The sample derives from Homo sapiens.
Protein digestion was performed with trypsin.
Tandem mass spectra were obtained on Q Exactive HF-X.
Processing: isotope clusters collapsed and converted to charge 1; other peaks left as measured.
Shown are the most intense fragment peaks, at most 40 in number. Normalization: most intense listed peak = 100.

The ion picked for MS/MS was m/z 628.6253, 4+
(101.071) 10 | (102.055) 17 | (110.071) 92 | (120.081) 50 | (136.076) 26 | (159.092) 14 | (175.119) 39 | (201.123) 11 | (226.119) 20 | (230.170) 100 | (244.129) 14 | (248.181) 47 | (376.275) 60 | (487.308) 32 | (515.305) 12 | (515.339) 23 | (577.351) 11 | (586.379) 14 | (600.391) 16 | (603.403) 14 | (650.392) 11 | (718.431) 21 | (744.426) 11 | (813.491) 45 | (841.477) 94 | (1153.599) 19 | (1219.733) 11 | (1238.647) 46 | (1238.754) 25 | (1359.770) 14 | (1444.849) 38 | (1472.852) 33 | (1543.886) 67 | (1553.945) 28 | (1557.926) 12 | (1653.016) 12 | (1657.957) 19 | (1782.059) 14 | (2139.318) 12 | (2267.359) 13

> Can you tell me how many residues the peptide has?
Number of residues: 18.

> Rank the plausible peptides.
SGVEK[TMT6plex]EVEK[TMT6plex]LLPDLEVLR - near certain, 99%

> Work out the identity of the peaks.
175.119  y1
744.426  y6
841.477  y7
1553.945  y11
1653.016  y12
1782.059  y13
2139.318  y14
244.129  b3
1444.849  b9
1557.926  b10
226.119  b3-H2O
586.379  internal-VEK[TMT6plex]
600.391  internal-EK[TMT6plex]L
102.055  Imm-E
230.170  tag ion